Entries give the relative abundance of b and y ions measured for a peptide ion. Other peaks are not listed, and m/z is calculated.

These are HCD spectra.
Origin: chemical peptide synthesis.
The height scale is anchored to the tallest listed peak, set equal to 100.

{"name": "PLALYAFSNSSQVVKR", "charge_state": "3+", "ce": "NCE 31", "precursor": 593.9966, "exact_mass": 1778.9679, "peaks": [
  {"mz": 175.119, "intensity": 20, "label": "y(1)"},
  {"mz": 211.144, "intensity": 60, "label": "b(2)"},
  {"mz": 282.181, "intensity": 65, "label": "b(3)"},
  {"mz": 303.214, "intensity": 14, "label": "y(2)"},
  {"mz": 358.724, "intensity": 4, "label": "y(6)++"},
  {"mz": 395.265, "intensity": 20, "label": "b(4)"},
  {"mz": 402.240, "intensity": 3, "label": "y(7)++"},
  {"mz": 402.282, "intensity": 17, "label": "y(3)"},
  {"mz": 459.262, "intensity": 8, "label": "y(8)++"},
  {"mz": 501.351, "intensity": 18, "label": "y(4)"},
  {"mz": 502.778, "intensity": 19, "label": "y(9)++"},
  {"mz": 558.329, "intensity": 12, "label": "b(5)"},
  {"mz": 576.312, "intensity": 36, "label": "y(10)++"},
  {"mz": 611.831, "intensity": 48, "label": "y(11)++"},
  {"mz": 629.366, "intensity": 25, "label": "b(6)"},
  {"mz": 693.362, "intensity": 78, "label": "y(12)++"},
  {"mz": 716.441, "intensity": 28, "label": "y(6)"},
  {"mz": 749.904, "intensity": 44, "label": "y(13)++"},
  {"mz": 776.434, "intensity": 14, "label": "b(7)"},
  {"mz": 785.423, "intensity": 100, "label": "y(14)++"},
  {"mz": 803.473, "intensity": 28, "label": "y(7)"},
  {"mz": 841.965, "intensity": 36, "label": "y(15)++"},
  {"mz": 863.466, "intensity": 4, "label": "b(8)"},
  {"mz": 917.516, "intensity": 26, "label": "y(8)"},
  {"mz": 977.509, "intensity": 2, "label": "b(9)"},
  {"mz": 1004.548, "intensity": 43, "label": "y(9)"},
  {"mz": 1151.617, "intensity": 25, "label": "y(10)"},
  {"mz": 1222.654, "intensity": 14, "label": "y(11)"},
  {"mz": 1385.717, "intensity": 3, "label": "y(12)"}
]}

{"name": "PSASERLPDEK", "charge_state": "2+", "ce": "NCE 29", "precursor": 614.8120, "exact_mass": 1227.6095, "peaks": [
  {"mz": 147.113, "intensity": 18, "label": "y(1)"},
  {"mz": 185.092, "intensity": 13, "label": "b(2)"},
  {"mz": 256.129, "intensity": 5, "label": "b(3)"},
  {"mz": 276.155, "intensity": 51, "label": "y(2)"},
  {"mz": 472.204, "intensity": 4, "label": "b(5)"},
  {"mz": 477.238, "intensity": 8, "label": "b(9)++"},
  {"mz": 487.251, "intensity": 2, "label": "y(8)++"},
  {"mz": 488.235, "intensity": 14, "label": "y(4)"},
  {"mz": 522.770, "intensity": 9, "label": "y(9)++"},
  {"mz": 541.759, "intensity": 13, "label": "b(10)++"},
  {"mz": 566.286, "intensity": 25, "label": "y(10)++"},
  {"mz": 601.319, "intensity": 3, "label": "y(5)"},
  {"mz": 628.305, "intensity": 7, "label": "b(6)"},
  {"mz": 741.389, "intensity": 14, "label": "b(7)"},
  {"mz": 757.420, "intensity": 5, "label": "y(6)"},
  {"mz": 886.463, "intensity": 8, "label": "y(7)"},
  {"mz": 953.469, "intensity": 100, "label": "b(9)"},
  {"mz": 973.495, "intensity": 15, "label": "y(8)"},
  {"mz": 1044.532, "intensity": 29, "label": "y(9)"},
  {"mz": 1082.511, "intensity": 23, "label": "b(10)"},
  {"mz": 1131.564, "intensity": 47, "label": "y(10)"}
]}

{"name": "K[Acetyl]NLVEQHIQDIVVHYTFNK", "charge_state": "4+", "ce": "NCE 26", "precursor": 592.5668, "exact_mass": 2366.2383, "peaks": [
  {"mz": 147.113, "intensity": 13, "label": "y(1)"},
  {"mz": 261.156, "intensity": 5, "label": "y(2)"},
  {"mz": 285.156, "intensity": 59, "label": "b(2)"},
  {"mz": 398.240, "intensity": 35, "label": "b(3)"},
  {"mz": 405.201, "intensity": 24, "label": "y(6)++"},
  {"mz": 446.238, "intensity": 19, "label": "b(7)++"},
  {"mz": 454.735, "intensity": 16, "label": "y(7)++"},
  {"mz": 497.308, "intensity": 11, "label": "b(4)"},
  {"mz": 509.272, "intensity": 14, "label": "y(4)"},
  {"mz": 538.619, "intensity": 12, "label": "y(13)+++"},
  {"mz": 560.811, "intensity": 17, "label": "y(9)++"},
  {"mz": 565.977, "intensity": 15, "label": "b(14)+++"},
  {"mz": 581.306, "intensity": 15, "label": "y(14)+++"},
  {"mz": 618.325, "intensity": 29, "label": "y(10)++"},
  {"mz": 624.323, "intensity": 65, "label": "b(10)++"},
  {"mz": 626.351, "intensity": 11, "label": "b(5)"},
  {"mz": 654.014, "intensity": 4, "label": "b(16)+++"},
  {"mz": 657.343, "intensity": 76, "label": "y(16)+++"},
  {"mz": 672.335, "intensity": 38, "label": "y(5)"},
  {"mz": 680.865, "intensity": 25, "label": "b(11)++"},
  {"mz": 682.354, "intensity": 33, "label": "y(11)++"},
  {"mz": 695.037, "intensity": 100, "label": "y(17)+++"},
  {"mz": 730.399, "intensity": 16, "label": "b(12)++"},
  {"mz": 733.052, "intensity": 40, "label": "y(18)+++"},
  {"mz": 738.896, "intensity": 21, "label": "y(12)++"},
  {"mz": 807.425, "intensity": 13, "label": "y(13)++"},
  {"mz": 809.394, "intensity": 36, "label": "y(6)"},
  {"mz": 908.462, "intensity": 15, "label": "y(7)"},
  {"mz": 935.976, "intensity": 13, "label": "y(15)++"},
  {"mz": 985.510, "intensity": 11, "label": "y(16)++"},
  {"mz": 1007.531, "intensity": 5, "label": "y(8)"}
]}

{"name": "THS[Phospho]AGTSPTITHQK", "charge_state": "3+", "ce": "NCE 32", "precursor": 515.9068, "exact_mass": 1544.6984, "peaks": [
  {"mz": 147.113, "intensity": 9, "label": "y(1)"},
  {"mz": 239.114, "intensity": 72, "label": "b(2)"},
  {"mz": 267.589, "intensity": 2, "label": "b(5)++"},
  {"mz": 275.171, "intensity": 25, "label": "y(2)"},
  {"mz": 313.685, "intensity": 7, "label": "y(5)++"},
  {"mz": 318.113, "intensity": 4, "label": "b(6)++"},
  {"mz": 361.629, "intensity": 2, "label": "b(7)++"},
  {"mz": 406.112, "intensity": 8, "label": "b(3)"},
  {"mz": 412.230, "intensity": 37, "label": "y(3)"},
  {"mz": 412.735, "intensity": 100, "label": "y(7)++"},
  {"mz": 456.251, "intensity": 11, "label": "y(8)++"},
  {"mz": 460.679, "intensity": 3, "label": "b(9)++"},
  {"mz": 477.149, "intensity": 6, "label": "b(4)"},
  {"mz": 513.278, "intensity": 90, "label": "y(4)"},
  {"mz": 534.171, "intensity": 23, "label": "b(5)"},
  {"mz": 626.362, "intensity": 80, "label": "y(5)"},
  {"mz": 722.250, "intensity": 23, "label": "b(7)"},
  {"mz": 727.410, "intensity": 84, "label": "y(6)"},
  {"mz": 824.462, "intensity": 71, "label": "y(7)"},
  {"mz": 911.495, "intensity": 7, "label": "y(8)"},
  {"mz": 920.351, "intensity": 5, "label": "b(9)"},
  {"mz": 1012.542, "intensity": 3, "label": "y(9)"}
]}

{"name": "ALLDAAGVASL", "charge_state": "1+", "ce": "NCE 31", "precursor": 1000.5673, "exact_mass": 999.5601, "peaks": [
  {"mz": 132.102, "intensity": 2, "label": "y(1)"},
  {"mz": 185.128, "intensity": 32, "label": "b(2)"},
  {"mz": 219.134, "intensity": 9, "label": "y(2)"},
  {"mz": 290.171, "intensity": 13, "label": "y(3)"},
  {"mz": 298.213, "intensity": 13, "label": "b(3)"},
  {"mz": 413.239, "intensity": 49, "label": "b(4)"},
  {"mz": 446.261, "intensity": 6, "label": "y(5)"},
  {"mz": 484.277, "intensity": 51, "label": "b(5)"},
  {"mz": 517.298, "intensity": 7, "label": "y(6)"},
  {"mz": 555.314, "intensity": 36, "label": "b(6)"},
  {"mz": 588.335, "intensity": 3, "label": "y(7)"},
  {"mz": 612.335, "intensity": 100, "label": "b(7)"},
  {"mz": 711.404, "intensity": 55, "label": "b(8)"},
  {"mz": 782.441, "intensity": 19, "label": "b(9)"},
  {"mz": 869.473, "intensity": 2, "label": "b(10)"}
]}

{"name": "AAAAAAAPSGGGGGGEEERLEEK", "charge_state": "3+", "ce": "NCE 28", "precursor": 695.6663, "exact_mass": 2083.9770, "peaks": [
  {"mz": 143.081, "intensity": 7, "label": "b(2)"},
  {"mz": 214.119, "intensity": 17, "label": "b(3)"},
  {"mz": 276.155, "intensity": 2, "label": "y(2)"},
  {"mz": 285.156, "intensity": 16, "label": "b(4)"},
  {"mz": 356.193, "intensity": 13, "label": "b(5)"},
  {"mz": 427.230, "intensity": 13, "label": "b(6)"},
  {"mz": 498.267, "intensity": 5, "label": "b(7)"},
  {"mz": 673.813, "intensity": 2, "label": "y(13)++"},
  {"mz": 702.323, "intensity": 6, "label": "y(14)++"},
  {"mz": 745.840, "intensity": 6, "label": "y(15)++"},
  {"mz": 794.366, "intensity": 100, "label": "y(16)++"},
  {"mz": 803.426, "intensity": 1, "label": "y(6)"},
  {"mz": 829.884, "intensity": 30, "label": "y(17)++"},
  {"mz": 865.403, "intensity": 27, "label": "y(18)++"},
  {"mz": 900.922, "intensity": 18, "label": "y(19)++"},
  {"mz": 936.440, "intensity": 7, "label": "y(20)++"},
  {"mz": 971.959, "intensity": 3, "label": "y(21)++"},
  {"mz": 1232.575, "intensity": 1, "label": "y(11)"},
  {"mz": 1403.640, "intensity": 2, "label": "y(14)"},
  {"mz": 1490.672, "intensity": 1, "label": "y(15)"},
  {"mz": 1587.724, "intensity": 2, "label": "y(16)"}
]}

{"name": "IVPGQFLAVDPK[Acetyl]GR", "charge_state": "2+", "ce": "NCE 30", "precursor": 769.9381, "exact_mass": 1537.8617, "peaks": [
  {"mz": 175.119, "intensity": 2, "label": "y(1)"},
  {"mz": 213.160, "intensity": 5, "label": "b(2)"},
  {"mz": 232.140, "intensity": 3, "label": "y(2)"},
  {"mz": 499.299, "intensity": 67, "label": "y(4)"},
  {"mz": 614.326, "intensity": 37, "label": "y(5)"},
  {"mz": 615.336, "intensity": 4, "label": "y(11)++"},
  {"mz": 663.862, "intensity": 100, "label": "y(12)++"},
  {"mz": 713.394, "intensity": 43, "label": "y(6)"},
  {"mz": 784.431, "intensity": 58, "label": "y(7)"},
  {"mz": 897.515, "intensity": 37, "label": "y(8)"},
  {"mz": 1044.584, "intensity": 27, "label": "y(9)"},
  {"mz": 1172.642, "intensity": 1, "label": "y(10)"},
  {"mz": 1229.664, "intensity": 8, "label": "y(11)"},
  {"mz": 1326.716, "intensity": 21, "label": "y(12)"}
]}

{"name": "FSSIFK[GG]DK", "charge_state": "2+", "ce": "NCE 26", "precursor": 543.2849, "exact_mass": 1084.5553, "peaks": [
  {"mz": 147.113, "intensity": 5, "label": "y(1)"},
  {"mz": 235.108, "intensity": 39, "label": "b(2)"},
  {"mz": 262.140, "intensity": 7, "label": "y(2)"},
  {"mz": 322.140, "intensity": 8, "label": "b(3)"},
  {"mz": 382.719, "intensity": 3, "label": "y(5)++"},
  {"mz": 426.235, "intensity": 6, "label": "y(6)++"},
  {"mz": 435.224, "intensity": 4, "label": "b(4)"},
  {"mz": 469.751, "intensity": 9, "label": "y(7)++"},
  {"mz": 504.278, "intensity": 22, "label": "y(3)"},
  {"mz": 651.346, "intensity": 93, "label": "y(4)"},
  {"mz": 764.430, "intensity": 26, "label": "y(5)"},
  {"mz": 824.430, "intensity": 3, "label": "b(6)"},
  {"mz": 851.462, "intensity": 100, "label": "y(6)"},
  {"mz": 938.494, "intensity": 45, "label": "y(7)"}
]}

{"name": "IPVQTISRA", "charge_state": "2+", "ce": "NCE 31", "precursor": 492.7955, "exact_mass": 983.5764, "peaks": [
  {"mz": 211.144, "intensity": 13, "label": "b(2)"},
  {"mz": 310.213, "intensity": 4, "label": "b(3)"},
  {"mz": 333.188, "intensity": 5, "label": "y(3)"},
  {"mz": 338.193, "intensity": 2, "label": "y(6)++"},
  {"mz": 387.727, "intensity": 2, "label": "y(7)++"},
  {"mz": 436.253, "intensity": 100, "label": "y(8)++"},
  {"mz": 438.271, "intensity": 2, "label": "b(4)"},
  {"mz": 446.272, "intensity": 6, "label": "y(4)"},
  {"mz": 448.272, "intensity": 2, "label": "b(8)++"},
  {"mz": 547.320, "intensity": 22, "label": "y(5)"},
  {"mz": 675.378, "intensity": 45, "label": "y(6)"},
  {"mz": 774.447, "intensity": 27, "label": "y(7)"},
  {"mz": 871.500, "intensity": 16, "label": "y(8)"}
]}